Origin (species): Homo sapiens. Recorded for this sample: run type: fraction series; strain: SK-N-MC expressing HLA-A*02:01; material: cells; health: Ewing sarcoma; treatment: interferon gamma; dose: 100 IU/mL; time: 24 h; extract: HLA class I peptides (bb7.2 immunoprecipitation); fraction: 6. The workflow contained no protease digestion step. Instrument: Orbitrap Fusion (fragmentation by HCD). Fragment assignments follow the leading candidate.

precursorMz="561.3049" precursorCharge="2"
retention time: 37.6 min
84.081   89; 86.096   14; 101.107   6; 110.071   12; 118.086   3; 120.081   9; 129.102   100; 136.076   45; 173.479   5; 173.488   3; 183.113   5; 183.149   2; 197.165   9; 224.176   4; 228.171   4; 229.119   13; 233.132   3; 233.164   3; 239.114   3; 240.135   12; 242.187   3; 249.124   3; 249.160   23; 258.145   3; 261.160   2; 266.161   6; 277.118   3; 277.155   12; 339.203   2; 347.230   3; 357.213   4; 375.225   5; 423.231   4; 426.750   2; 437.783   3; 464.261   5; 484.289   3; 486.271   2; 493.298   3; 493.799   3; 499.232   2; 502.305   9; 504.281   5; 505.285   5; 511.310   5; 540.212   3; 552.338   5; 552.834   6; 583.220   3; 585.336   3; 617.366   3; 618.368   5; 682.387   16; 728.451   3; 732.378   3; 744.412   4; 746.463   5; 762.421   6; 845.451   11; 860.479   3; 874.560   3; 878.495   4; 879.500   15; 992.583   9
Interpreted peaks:
m/z 347.230: y3
m/z 484.289: y4
m/z 585.336: y5
m/z 682.387: y6
m/z 845.451: y7
m/z 423.231: y7^2
m/z 277.155: b2
m/z 249.160: a2
m/z 464.261: PTHK internal
m/z 499.232: YPTH internal
m/z 84.081: Imm-K-NH3
m/z 86.096: Imm-L/I
m/z 101.107: Imm-K
m/z 110.071: Imm-H
m/z 136.076: Imm-Y
What it could be:
#1 YLYPTHKSL	0.99
PTMs: none
Formula: C54H80N12O14
Precursor error: +3.2 ppm
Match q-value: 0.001
Protein: Zinc finger CCCH-type with G patch domain-containing protein (ZGPAT, Q8N5A5)